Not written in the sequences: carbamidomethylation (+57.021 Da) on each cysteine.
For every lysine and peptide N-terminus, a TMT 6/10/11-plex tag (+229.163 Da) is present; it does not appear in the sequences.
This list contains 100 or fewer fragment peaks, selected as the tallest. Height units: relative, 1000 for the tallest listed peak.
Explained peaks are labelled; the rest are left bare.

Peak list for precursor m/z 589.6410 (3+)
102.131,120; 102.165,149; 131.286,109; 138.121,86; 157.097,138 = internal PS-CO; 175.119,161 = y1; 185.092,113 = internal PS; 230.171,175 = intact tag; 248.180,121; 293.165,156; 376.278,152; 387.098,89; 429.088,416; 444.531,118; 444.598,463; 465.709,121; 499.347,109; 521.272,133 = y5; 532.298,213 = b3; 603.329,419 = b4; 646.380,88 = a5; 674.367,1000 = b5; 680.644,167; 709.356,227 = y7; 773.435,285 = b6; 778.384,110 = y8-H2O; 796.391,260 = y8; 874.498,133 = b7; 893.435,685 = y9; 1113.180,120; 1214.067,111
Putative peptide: SQSAAVTPSSTTSSAR
Estimated confidence: secure
Alternative assignments: none in contention
Modified residues: only the fixed ones
Explained intensity: 61%
Bonds covered: 9 of 15
Source protein: Proteasomal ubiquitin receptor ADRM1 (Adrm1, Q9JMB5)
Species: Rattus norvegicus
Residues the ladder does not order: S1-S3, S10-T11, T12-A15

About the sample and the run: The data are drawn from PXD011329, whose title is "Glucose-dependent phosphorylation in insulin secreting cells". Sample from Rattus norvegicus. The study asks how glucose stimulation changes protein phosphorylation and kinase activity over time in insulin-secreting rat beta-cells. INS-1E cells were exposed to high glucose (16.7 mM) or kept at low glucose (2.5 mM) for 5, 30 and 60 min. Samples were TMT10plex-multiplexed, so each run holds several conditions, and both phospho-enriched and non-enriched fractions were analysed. Conditions of this sample: strain: INS-1E; material: cell lysate; medium: Krebs-Ringer bicarbonate HEPES buffer; multiplexed conditions: high glucose 16.7 mM and low glucose 2.5 mM at 5, 30 and 60 min. Protein cleavage by trypsin. MS used: LTQ Orbitrap Elite.